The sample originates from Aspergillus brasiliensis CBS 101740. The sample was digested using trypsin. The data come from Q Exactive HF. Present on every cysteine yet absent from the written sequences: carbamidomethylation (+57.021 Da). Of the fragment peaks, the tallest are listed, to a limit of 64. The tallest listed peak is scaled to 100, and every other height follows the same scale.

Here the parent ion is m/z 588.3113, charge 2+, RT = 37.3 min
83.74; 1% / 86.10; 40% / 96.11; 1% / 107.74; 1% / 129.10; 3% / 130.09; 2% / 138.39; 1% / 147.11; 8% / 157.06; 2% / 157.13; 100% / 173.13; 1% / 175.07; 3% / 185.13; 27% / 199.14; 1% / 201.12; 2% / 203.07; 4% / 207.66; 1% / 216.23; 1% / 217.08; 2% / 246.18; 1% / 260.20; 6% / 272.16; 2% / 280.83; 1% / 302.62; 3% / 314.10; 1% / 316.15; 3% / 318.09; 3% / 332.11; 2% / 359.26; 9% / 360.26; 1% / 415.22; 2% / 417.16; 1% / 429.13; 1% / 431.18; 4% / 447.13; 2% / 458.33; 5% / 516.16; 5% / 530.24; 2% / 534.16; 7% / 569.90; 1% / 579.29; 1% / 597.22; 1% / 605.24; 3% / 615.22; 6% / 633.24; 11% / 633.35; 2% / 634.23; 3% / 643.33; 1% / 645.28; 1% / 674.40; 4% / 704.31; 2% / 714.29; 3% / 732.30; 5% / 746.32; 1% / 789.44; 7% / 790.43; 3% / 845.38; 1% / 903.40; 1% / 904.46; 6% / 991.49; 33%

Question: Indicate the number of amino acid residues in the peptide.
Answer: A total of 11 residues.

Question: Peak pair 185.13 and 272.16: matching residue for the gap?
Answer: Delta = 87.03; match: serine (S) (residue mass 87.03).

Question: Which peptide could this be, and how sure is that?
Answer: AISDDSEVVLK [firm]

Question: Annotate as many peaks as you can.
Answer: 147.11 = y1; 260.20 = y2; 359.26 = y3; 458.33 = y4; 674.40 = y6; 789.44 = y7; 904.46 = y8; 991.49 = y9; 185.13 = b2; 272.16 = b3; 129.10 = y1-H2O; 130.09 = y1-NH3; 157.13 = a2; 173.13 = int IS-CO; 175.07 = int SD-CO; 199.14 = int VV; 201.12 = int IS; 203.07 = int SD; 217.08 = int SE; 314.10 = int DSE-H2O; 316.15 = int ISD; 318.09 = int SDD; 332.11 = int DSE; 415.22 = int SEVV; 431.18 = int ISDD; 447.13 = int DDSE; 86.10 = imm. L/I

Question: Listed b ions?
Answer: b2 and b3.

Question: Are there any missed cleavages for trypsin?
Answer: No, none.

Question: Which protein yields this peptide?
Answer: Phosphatidylserine decarboxylase (ASPBRDRAFT_49221, A0A1L9U396), residues 191 to 201.